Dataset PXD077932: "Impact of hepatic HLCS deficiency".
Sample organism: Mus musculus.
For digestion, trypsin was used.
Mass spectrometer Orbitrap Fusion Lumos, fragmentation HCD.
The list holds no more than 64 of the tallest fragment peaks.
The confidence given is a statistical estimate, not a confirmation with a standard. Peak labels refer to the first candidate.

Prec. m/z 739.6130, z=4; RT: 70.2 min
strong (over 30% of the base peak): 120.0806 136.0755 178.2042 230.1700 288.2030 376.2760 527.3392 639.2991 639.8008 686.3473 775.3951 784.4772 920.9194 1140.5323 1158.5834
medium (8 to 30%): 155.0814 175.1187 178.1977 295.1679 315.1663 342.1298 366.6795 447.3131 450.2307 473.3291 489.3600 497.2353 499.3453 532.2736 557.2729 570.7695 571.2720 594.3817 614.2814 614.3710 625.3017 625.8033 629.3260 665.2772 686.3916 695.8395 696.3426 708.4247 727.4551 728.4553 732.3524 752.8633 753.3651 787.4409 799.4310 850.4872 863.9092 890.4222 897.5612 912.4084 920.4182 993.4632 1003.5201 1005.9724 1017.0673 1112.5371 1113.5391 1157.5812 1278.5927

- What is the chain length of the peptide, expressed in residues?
  Peptide length = 23 residues.

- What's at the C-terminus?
  Arginine, symbol R.

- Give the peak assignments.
  175.1187 -> y(1) | 288.2030 -> y(2) | 532.2736 -> y(4) | 629.3260 -> y(5) | 315.1663 -> y(5) 2+ | 686.3473 -> y(6) | 799.4310 -> y(7) | 1003.5201 -> y(9) | 1112.5371 -> y(19) 2+ | 732.3524 -> b(4) | 366.6795 -> b(4) 2+ | 993.4632 -> b(6) | 497.2353 -> b(6) 2+ | 1140.5323 -> b(7) | 570.7695 -> b(7) 2+ | 639.2991 -> b(8) 2+ | 695.8395 -> b(9) 2+ | 752.8633 -> b(10) 2+ | 920.4182 -> b(13) 2+ | 155.0814 -> int. GP | 342.1298 -> int. PED | 120.0806 -> F immonium | 136.0755 -> Y immonium | 230.1700 -> whole tag | 639.8008 -> b(8) 2+ isotope | 696.3426 -> b(9) 2+ isotope

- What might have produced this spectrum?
  [+229.1629]-YSHDFNFHINYGDLGFLGPEDLR
Assignment confidence: 0.99
Other possibilities: n/a

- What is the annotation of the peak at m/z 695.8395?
  You are looking at b(9) 2+ at m/z 695.8395, which corresponds to the first 9 residues (YSHDFNFHI), charge 2+.

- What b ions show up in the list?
  b4, b6, b7, b8, b9, b10 and b13.

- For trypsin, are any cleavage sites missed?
  No, none.

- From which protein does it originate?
  Hypoxia up-regulated protein 1 (Hyou1, Q9JKR6), residues 487 to 509.